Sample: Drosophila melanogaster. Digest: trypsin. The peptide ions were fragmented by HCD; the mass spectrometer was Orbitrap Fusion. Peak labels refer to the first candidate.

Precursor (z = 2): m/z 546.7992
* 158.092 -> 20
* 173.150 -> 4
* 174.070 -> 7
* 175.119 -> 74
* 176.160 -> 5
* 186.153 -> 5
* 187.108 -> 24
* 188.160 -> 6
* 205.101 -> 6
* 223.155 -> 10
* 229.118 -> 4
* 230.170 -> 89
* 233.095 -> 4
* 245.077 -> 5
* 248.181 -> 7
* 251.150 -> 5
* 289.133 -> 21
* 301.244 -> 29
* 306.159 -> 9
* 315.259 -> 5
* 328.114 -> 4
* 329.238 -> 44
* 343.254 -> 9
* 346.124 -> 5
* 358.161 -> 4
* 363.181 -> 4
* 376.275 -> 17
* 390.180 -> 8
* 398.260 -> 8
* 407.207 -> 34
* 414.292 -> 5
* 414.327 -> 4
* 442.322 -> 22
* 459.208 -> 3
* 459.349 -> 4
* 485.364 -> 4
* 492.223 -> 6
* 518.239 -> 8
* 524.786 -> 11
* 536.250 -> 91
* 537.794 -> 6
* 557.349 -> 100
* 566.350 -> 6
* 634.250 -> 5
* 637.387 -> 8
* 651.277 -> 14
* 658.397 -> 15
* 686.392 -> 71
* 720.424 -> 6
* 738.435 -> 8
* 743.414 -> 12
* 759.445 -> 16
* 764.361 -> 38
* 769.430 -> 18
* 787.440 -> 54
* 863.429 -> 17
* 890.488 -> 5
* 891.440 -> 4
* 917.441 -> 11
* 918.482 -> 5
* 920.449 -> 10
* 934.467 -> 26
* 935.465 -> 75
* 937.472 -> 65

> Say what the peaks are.
b3 (557.349) | y4 (536.250) | tag ion (230.170) | y1 (175.119) | b4 (686.392) | b5 (787.440) | b1 (329.238) | y6 (764.361) | y3 (407.207) | a1 (301.244) | b2 (442.322) | y2-NH3 (289.133) | y1-NH3 (158.092) | b5-H2O (769.430) | a5 (759.445) | a4 (658.397) | y5 (651.277) | y2 (306.159) | y4-H2O (518.239) | y3-NH3 (390.180) | precursor-H2O^2 (537.794) | int TM-CO (205.101) | int DET (346.124) | b6 (918.482) | a6 (890.488) | y5-NH3 (634.250) | int DE (245.077) | int ID (229.118) | int TM (233.095) | int IDE (358.161) | int DET-H2O (328.114) | a2 (414.327) | int IDET (459.208)

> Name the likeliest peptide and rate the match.
* (tmt)-VIDETMR | 0.99